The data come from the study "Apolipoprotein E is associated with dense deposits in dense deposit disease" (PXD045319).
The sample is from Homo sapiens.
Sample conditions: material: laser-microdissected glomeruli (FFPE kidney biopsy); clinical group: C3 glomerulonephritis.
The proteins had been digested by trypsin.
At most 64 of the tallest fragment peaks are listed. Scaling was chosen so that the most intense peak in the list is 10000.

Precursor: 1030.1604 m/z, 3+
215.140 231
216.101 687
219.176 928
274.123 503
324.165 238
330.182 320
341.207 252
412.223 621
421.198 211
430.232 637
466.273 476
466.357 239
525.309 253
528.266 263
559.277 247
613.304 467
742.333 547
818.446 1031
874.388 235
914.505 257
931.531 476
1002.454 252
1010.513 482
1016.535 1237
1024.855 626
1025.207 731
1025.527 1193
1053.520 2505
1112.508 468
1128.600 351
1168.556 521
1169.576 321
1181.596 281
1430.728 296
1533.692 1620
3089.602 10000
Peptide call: [+57.0215]-SALTIQFIQSYFVSDYDPTIEDSYTK (35%)
Neutral mass: 3087.459 Da
Labelled peaks:
  216.101 b2
  412.223 b4-H2O
  430.232 b4
  525.309 b5-H2O
  742.333 y6
  818.446 b7
  914.505 b8-NH3
  931.531 b8
  1053.520 y9
  1128.600 b10-H2O
  1168.556 y10
  1533.692 y13